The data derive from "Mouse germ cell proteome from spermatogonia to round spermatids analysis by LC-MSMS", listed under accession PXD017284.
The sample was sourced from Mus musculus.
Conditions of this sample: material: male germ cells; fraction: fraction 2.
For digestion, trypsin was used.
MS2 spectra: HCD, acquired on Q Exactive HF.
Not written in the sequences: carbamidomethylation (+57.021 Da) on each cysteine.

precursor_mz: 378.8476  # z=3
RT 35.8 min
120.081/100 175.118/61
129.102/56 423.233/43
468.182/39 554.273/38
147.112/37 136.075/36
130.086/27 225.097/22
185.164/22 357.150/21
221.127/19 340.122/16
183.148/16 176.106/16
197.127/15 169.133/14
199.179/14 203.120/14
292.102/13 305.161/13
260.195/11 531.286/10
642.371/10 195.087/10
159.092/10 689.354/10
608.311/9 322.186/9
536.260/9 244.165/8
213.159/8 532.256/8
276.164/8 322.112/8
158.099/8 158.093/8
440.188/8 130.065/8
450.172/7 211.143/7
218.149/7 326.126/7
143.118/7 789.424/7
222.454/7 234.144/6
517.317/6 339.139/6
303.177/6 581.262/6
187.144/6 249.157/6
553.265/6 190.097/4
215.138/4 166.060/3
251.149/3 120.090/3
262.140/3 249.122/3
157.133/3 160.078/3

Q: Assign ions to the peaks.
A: 120.08 [imm F], 175.12 [y1], 423.23 [y3], 468.18 [b4], 554.27 [y4], 225.10 [b2], 221.13 [TF-CO internal], 340.12 [b3], 305.16 [y2-NH3], 322.19 [y2], 536.26 [y4-H2O], 322.11 [b3-H2O], 158.09 [y1-NH3], 440.19 [a4], 450.17 [b4-H2O], 581.26 [b5], 249.12 [TF internal]

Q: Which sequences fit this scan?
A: HSDQIMTFR
How sure: 99%
Next best: none found

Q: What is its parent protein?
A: BRCA1-A complex subunit Abraxas 1 (Abraxas1, Q8BPZ8), residues 105 to 113.

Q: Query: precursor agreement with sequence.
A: The m/z calculates to 378.8502, so the error is -6.9 ppm.